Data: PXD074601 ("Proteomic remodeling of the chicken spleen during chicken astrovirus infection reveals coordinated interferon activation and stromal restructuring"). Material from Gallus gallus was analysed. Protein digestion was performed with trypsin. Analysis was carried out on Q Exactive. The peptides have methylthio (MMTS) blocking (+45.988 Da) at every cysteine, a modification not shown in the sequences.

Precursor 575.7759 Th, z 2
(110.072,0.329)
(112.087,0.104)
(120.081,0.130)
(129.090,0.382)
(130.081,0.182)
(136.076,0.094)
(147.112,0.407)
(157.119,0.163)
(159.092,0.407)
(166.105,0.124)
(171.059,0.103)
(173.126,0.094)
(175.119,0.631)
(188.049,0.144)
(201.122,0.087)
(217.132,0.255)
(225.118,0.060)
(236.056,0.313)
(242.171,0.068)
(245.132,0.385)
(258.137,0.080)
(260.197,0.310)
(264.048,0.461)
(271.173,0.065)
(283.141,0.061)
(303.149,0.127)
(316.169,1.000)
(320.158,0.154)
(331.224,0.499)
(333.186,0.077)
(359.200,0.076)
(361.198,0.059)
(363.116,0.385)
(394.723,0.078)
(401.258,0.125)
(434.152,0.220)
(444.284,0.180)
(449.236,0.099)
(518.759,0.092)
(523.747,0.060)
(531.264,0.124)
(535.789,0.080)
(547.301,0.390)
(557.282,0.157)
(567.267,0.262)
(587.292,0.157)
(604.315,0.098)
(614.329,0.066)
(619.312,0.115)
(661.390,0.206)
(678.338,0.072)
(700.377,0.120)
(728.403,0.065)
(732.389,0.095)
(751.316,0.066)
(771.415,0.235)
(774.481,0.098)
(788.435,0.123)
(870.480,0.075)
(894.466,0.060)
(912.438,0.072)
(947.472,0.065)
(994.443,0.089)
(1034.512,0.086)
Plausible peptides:
#1 NCVAIASDRR: high
Theoretical neutral mass: 1149.5383 Da
Mass error: -0.9 ppm
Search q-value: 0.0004
Source protein: Proteasome subunit beta type-3 (PSMB3, A0A8V0ZNX9)
Protein positions: 330-339
Protein's organism: Gallus gallus
Stretches of unproven order: A6-D8
Labelled peaks: 112.087 imm R-NH3, 175.119 y1, 236.056 a2, 264.048 b2, 331.224 y2, 359.200 y6++, 363.116 b3, 394.723 y7++, 434.152 b4, 518.759 y9++, 567.267 p-NH3++, 587.292 y5-NH3, 604.315 y5, 700.377 y6-NH3, 771.415 y7-NH3, 788.435 y7, 870.480 y8-NH3